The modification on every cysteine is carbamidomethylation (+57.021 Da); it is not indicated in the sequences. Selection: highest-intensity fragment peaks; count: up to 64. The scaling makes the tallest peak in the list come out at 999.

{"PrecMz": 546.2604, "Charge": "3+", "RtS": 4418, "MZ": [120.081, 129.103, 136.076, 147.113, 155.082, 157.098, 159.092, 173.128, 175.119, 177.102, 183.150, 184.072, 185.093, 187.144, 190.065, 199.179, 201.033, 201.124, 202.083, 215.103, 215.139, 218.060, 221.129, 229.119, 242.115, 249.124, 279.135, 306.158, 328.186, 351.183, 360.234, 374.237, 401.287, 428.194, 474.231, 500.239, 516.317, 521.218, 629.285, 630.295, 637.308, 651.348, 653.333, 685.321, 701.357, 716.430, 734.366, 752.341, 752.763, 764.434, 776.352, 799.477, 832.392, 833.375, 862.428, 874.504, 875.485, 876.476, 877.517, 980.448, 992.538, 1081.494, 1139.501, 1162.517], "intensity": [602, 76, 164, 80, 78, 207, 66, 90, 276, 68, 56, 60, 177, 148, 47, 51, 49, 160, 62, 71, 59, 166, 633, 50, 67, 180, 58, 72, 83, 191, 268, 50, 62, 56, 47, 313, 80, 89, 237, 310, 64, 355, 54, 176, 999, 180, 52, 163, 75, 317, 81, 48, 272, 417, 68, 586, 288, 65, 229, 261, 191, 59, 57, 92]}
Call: SPISNGTFGFEGHMR, probability 0.99
PTMs: none
Chemical formula: C71H105N21O22S
Theoretical neutral mass: 1635.7464 Da
Precursor mass error: +7.9 ppm
Matched intensity: 26%
Bonds covered: 9 of 14
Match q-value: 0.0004
Organism: Mus musculus
Residues the ladder does not order: S1-P2, I3-G6, G12-H13
Annotated peaks:
immonium F: 120.081
a2+: 157.098
y1+: 175.119
b2+: 185.093
y4-NH3++: 242.115
y2+: 306.158
y4+: 500.239
y5+: 629.285
y6+: 776.352
y7+: 833.375
y8+: 980.448
y9+: 1081.494
Likely co-fragmented peptide: VDILYNNIK (2+, m/z 546.31): y1+ 147.113, b2+ 215.103, b3+ 328.186, y5+ 651.348, y6+ 764.434, y7+ 877.517, y8+ 992.538

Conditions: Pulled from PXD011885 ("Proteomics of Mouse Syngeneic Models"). The origin of the sample is Mus musculus. Conditions of this sample: strain: F9; tumor type: teratocarcinoma; extract: membrane-enriched fraction. The proteins had been digested by trypsin. Tandem mass spectra were obtained on Q Exactive by means of HCD fragmentation.